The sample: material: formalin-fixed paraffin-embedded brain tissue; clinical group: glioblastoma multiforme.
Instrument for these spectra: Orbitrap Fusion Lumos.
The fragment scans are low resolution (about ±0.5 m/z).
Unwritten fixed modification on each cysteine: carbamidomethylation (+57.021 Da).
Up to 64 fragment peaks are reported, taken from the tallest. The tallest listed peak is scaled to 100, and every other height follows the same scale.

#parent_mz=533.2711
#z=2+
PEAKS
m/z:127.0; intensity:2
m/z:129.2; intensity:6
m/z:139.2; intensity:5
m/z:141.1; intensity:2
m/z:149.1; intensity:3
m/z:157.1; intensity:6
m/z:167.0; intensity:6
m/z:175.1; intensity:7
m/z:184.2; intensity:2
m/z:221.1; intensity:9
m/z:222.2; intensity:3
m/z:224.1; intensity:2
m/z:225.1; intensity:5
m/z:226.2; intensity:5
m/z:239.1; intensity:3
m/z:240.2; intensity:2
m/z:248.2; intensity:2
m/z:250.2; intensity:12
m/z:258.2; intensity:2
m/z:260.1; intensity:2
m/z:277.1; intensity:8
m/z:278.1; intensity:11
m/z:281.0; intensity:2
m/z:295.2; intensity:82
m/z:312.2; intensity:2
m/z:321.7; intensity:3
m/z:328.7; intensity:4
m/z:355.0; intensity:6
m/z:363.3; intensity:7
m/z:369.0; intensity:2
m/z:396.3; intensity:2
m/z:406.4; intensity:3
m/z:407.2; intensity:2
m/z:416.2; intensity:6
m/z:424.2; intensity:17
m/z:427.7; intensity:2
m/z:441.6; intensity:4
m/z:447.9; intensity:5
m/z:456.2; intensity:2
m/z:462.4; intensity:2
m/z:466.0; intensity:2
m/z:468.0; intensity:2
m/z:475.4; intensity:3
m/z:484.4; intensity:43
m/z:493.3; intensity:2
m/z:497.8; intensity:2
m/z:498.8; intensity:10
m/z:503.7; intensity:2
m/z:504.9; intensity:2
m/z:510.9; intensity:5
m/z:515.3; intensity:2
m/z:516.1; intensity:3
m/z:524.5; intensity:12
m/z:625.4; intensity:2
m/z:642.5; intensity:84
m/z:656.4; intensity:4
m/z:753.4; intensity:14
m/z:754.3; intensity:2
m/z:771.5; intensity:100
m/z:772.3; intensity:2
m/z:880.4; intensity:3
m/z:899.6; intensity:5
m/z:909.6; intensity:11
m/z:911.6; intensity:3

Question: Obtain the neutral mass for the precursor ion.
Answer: 1064.528 Da, found by subtracting 1.00728 from the m/z and multiplying the difference by 2.

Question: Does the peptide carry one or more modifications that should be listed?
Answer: Yes. Reportable: phosphorylation on T2.

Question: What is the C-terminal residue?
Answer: Arginine (R)

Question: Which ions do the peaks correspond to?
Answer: y1 (175.1); b2-H2O (277.1); b2-NH3 (278.1); b2 (295.2); y6++ (321.7); a3 (396.3); b3 (424.2); precursor-H3PO4++ (484.4); precursor-H2O++ (524.5); b6-H3PO4 (625.4); y6 (642.5); y7-H2O (753.4); y7-H2O iso1 (754.3); y7 (771.5); y7 iso1 (772.3)

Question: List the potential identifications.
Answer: LT[+79.9663]EISVAPR (90%)

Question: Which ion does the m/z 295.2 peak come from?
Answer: The peak at m/z 295.2 is the ion b2, which here means the first 2 residues (LT), charge 1+.